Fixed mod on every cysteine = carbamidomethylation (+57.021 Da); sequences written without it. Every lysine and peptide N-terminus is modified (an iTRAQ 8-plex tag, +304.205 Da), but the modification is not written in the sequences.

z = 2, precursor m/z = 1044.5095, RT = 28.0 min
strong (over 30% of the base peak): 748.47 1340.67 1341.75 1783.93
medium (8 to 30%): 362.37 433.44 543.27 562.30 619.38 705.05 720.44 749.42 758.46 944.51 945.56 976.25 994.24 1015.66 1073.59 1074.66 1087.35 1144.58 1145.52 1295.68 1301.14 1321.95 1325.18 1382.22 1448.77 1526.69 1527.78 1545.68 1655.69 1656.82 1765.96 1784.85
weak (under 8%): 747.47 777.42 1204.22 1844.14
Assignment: GAEGEPGIESGQEPAEAR
Confidence: high, 90%
Not ruled out: n/a
Molecular formula: C79[13C]7H138N25[15N]O34; Precursor mass error: -1.4 ppm; Backbone bonds with an ion: 8 of 17; Measured neutral mass: 2087.004 Da; Order taken from the database: P6-I8, S10-E13, P14-R18
Fragment assignments:
* 362.37 = b1
* 433.44 = b2
* 543.27 = y5
* 562.30 = b3
* 619.38 = b4
* 720.44 = a5
* 748.47 = b5
* 749.42 = b5 M+1
* 944.51 = y9
* 945.56 = y9 M+1
* 1015.66 = b8
* 1073.59 = y10
* 1074.66 = y10 M+1
* 1144.58 = b9
* 1145.52 = b9 M+1
* 1340.67 = y13
* 1341.75 = y13 M+1
* 1526.69 = y15
* 1545.68 = b13
* 1655.69 = y16
* 1656.82 = y16 M+1

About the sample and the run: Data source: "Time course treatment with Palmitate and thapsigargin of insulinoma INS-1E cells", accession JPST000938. The sample is from Rattus rattus. Recorded for this sample: material: INS-1E insulinoma cells; strain: INS-1E. Proteins were subjected to digestion with trypsin. Instrument and fragmentation method: LTQ Orbitrap Velos, CID. Fragment masses are of low resolution, good to about 0.5 m/z.